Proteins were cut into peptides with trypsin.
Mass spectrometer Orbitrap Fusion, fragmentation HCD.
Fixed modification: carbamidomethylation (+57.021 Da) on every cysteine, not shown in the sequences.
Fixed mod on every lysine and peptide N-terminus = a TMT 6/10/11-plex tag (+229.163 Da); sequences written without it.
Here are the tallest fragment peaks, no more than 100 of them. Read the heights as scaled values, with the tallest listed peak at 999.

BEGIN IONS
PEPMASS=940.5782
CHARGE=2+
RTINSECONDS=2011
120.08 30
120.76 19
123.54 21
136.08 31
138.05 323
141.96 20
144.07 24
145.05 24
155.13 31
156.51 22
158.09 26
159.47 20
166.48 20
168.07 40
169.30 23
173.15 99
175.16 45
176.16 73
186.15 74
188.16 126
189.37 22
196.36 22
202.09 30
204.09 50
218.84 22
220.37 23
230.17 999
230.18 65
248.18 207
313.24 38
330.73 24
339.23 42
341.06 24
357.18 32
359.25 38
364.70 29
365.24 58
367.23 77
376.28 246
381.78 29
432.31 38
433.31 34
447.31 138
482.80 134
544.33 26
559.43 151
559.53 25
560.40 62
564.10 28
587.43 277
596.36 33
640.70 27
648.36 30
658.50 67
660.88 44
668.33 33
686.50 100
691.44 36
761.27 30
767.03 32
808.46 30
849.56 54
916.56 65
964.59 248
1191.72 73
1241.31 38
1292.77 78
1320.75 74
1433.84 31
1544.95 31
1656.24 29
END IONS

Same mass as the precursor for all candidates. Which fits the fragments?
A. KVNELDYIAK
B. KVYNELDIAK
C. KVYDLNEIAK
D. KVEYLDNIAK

Option C. Matched b and y ions stand at 8 for A, 9 for B, 13 for C and 8 for D.

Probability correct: 99%
Matched peaks: 376.28 y1 | 447.31 y2 | 560.40 y3 | 916.56 y6 | 587.43 b1 | 686.50 b2 | 849.56 b3 | 964.59 b4 | 1191.72 b6 | 596.36 b6++ | 1320.75 b7 | 660.88 b7++ | 1433.84 b8 | 359.25 y1-NH3 | 559.43 a1 | 658.50 a2 | 1292.77 a7 | 357.18 internal LNE | 136.08 imm Y | 230.17 whole tag